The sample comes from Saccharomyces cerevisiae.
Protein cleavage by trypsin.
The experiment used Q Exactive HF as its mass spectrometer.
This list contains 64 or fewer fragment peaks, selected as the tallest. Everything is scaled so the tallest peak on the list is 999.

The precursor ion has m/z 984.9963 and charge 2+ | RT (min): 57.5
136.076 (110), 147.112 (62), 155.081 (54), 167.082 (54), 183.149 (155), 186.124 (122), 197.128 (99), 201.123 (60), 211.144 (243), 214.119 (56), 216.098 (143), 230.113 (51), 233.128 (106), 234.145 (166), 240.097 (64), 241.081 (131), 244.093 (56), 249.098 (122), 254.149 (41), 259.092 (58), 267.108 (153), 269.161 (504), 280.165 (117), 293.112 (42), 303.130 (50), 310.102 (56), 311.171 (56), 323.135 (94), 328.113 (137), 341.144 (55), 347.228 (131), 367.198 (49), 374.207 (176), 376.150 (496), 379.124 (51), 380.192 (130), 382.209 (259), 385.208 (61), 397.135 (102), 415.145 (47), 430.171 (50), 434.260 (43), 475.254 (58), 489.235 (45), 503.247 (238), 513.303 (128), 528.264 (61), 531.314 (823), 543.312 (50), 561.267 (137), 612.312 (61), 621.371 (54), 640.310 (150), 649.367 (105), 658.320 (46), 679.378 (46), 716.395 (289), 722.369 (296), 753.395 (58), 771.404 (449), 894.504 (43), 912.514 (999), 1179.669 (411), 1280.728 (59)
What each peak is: y1+ at 147.112; y2+ at 234.145; b2-H2O+ at 241.081; int(PVG) at 254.149; b2+ at 259.092; int(SSQ) at 303.130; b3-H2O+ at 328.113; y3+ at 347.228; int(PVGQ) at 382.209; int(PSLS) at 385.208; b4-H2O+ at 415.145; y4+ at 434.260; y10++ at 513.303; y5+ at 531.314; y7+ at 716.395; y9-H2O+ at 894.504; y9+ at 912.514; y12+ at 1179.669; y13+ at 1280.728
Leading candidate: EESSQQTPGIPVGQPSLSK - low; EESSQQTPGIPVGQPSISK - low
These differ only by I and L, which have the same mass.
Precursor neutral mass: 1967.978 Da